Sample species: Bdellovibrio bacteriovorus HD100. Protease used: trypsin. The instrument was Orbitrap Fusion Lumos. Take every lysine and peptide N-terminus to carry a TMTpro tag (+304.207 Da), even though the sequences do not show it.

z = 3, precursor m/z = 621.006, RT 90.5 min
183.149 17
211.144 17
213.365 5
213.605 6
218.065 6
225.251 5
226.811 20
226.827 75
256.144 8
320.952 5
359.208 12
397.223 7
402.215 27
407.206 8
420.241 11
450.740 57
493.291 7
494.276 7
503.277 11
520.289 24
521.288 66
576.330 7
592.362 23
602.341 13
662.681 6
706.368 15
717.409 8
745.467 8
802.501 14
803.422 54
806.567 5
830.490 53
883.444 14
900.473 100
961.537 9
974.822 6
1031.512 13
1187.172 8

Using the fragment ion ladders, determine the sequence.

The precursor ion at m/z 621.006 carries charge 3+, so its neutral mass is 1859.996 Da.

y series from the C-terminal end, starting value H2O + H+ (19.018):
y ion 407.206: +388.188 = a stretch of undetermined residues
y ion 520.289: +113.083 = L/I
y ion 706.368: +186.079 = W
y ion 803.422: +97.054 = P
y ion 900.473: +97.051 = P
y ion 1031.512: +131.039 = M
From the last y ion to the intact peptide (MH+): 829.49 = a stretch of undetermined residues

b ions in order from the N-terminus, measured from a proton (1.007):
b1 420.241: +419.234 = D with the terminal +304.21
b2 521.288: +101.047 = T
b4 717.409: +196.121 = a gap (could be P + V, in either order)
b5 830.490: +113.081 = L/I
b6 961.537: +131.047 = M

Reading, N- to C-terminus: DT<196.121>LMPPWL<388.188> (unresolved stretches are given as masses). I and L are not distinguished.

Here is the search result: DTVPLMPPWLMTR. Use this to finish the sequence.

196.121 = VP (calculated 196.121)
388.188 = MTR (calculated 388.189)
Calculated mass 1859.996 Da; observed 1859.996 Da.

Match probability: 0.99
Peaks accounted for: 900.473 [y7]; 521.288 [b2]; 450.740 [y7++]; 803.422 [y6]; 830.490 [b5]; 402.215 [y6++]; 520.289 [y4]; 592.362 [a3]; 211.144 [int. PL]; 183.149 [int. PL-CO]; 706.368 [y5]; 883.444 [y7-NH3]; 802.501 [a5]; 602.341 [b3-H2O]; 1031.512 [y8]; 503.277 [b2-H2O]; 420.241 [b1]; 961.537 [b6]; 407.206 [y3]; 717.409 [b4]; 494.276 [int. PPWL]; 493.291 [a2]; 397.223 [int. PWL]